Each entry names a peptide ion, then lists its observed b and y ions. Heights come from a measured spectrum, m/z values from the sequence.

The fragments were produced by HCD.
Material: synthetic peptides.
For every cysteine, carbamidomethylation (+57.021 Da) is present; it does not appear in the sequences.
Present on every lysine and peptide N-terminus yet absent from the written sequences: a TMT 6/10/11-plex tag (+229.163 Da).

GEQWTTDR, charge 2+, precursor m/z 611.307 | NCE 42
175.119	100 [y1]
287.192	7 [b1]
290.146	5 [y2]
391.194	4 [y3]
416.234	18 [b2]
492.241	4 [y4]
544.293	27 [b3]
678.321	3 [y5]
730.372	9 [b4]
806.379	4 [y6]
831.420	3 [b5]
1047.495	6 [b7]

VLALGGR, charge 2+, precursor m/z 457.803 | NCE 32
175.119	100 [y1]
329.239	40 [b1]
442.323	27 [b2]
473.283	47 [y5]
513.360	33 [b3]
586.367	33 [y6]
626.444	27 [b4]
683.465	13 [b5]
740.487	27 [b6]

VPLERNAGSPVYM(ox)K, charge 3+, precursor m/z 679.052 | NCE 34
329.239	100 [b1]
376.276	15 [y1]
412.763	10 [b5++]
441.751	10 [y5++]
469.785	5 [b6++]
523.311	5 [y2]
539.375	5 [b3]
577.330	10 [b9++]
668.418	10 [b4]
675.391	15 [b11++]
684.369	5 [y10++]
686.374	10 [y3]
756.922	10 [b12++]
853.958	35 [y13++]

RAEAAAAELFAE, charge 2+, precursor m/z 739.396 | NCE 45
148.060	30 [y1]
219.098	19 [y2]
366.166	2 [y3]
400.235	68 [b6++]
435.753	72 [b7++]
457.308	2 [b2]
500.275	100 [b8++]
556.817	6 [b9++]
586.351	12 [b3]
657.388	8 [b4]
728.425	18 [b5]
799.462	31 [b6]
870.500	29 [b7]
999.542	70 [b8]
1112.626	4 [b9]

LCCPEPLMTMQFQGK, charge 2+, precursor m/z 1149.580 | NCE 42
343.254	100 [b1]
376.276	43 [y1]
433.297	72 [y2]
503.285	82 [b2]
561.356	35 [y3]
663.316	80 [b3]
708.424	41 [y4]
836.483	14 [y5]
889.411	70 [b5]
967.523	11 [y6]
986.464	10 [b6]
1068.571	12 [y7]
1099.548	19 [b7]
1230.588	9 [b8]

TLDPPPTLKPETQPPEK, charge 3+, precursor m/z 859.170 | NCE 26
331.218	3 [b1]
376.276	3 [y1]
444.302	3 [b2]
559.329	77 [b3]
577.816	1 [y8++]
602.371	1 [y3]
656.382	1 [b4]
699.424	15 [y4]
711.442	15 [b9++]
756.445	3 [y9++]
824.490	3 [b11++]
827.482	4 [y5]
875.014	2 [b12++]
912.038	3 [y12++]
928.530	2 [y6]
939.043	11 [b13++]
960.564	6 [y13++]
1009.090	100 [y14++]
1066.604	2 [y15++]
1100.617	1 [b16++]
1154.625	8 [y8]

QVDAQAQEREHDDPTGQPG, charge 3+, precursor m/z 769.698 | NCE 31
173.092	100 [y2]
301.151	1 [y3]
358.229	3 [b1]
457.297	2 [b2]
556.273	6 [y6]
572.324	13 [b3]
628.333	2 [b9++]
643.361	2 [b4]
692.855	4 [b10++]
761.384	9 [b11++]
771.420	3 [b5]
818.897	24 [b12++]
842.457	1 [b6]
868.385	4 [y16++]
876.411	79 [b13++]
924.937	2 [b14++]
975.461	7 [b15++]
1003.972	18 [b16++]
1068.001	67 [b17++]
1099.558	1 [b8]

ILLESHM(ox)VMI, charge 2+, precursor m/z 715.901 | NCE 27
263.142	2 [y2]
343.254	2 [b1]
456.338	2 [b2]
461.782	17 [b6++]
509.246	2 [y4]
535.299	78 [b7++]
569.422	1 [b3]
584.833	100 [b8++]
646.305	2 [y5]
650.354	56 [b9++]
698.465	6 [b4]
733.337	2 [y6]
785.497	4 [b5]
922.556	5 [b6]
1069.591	1 [b7]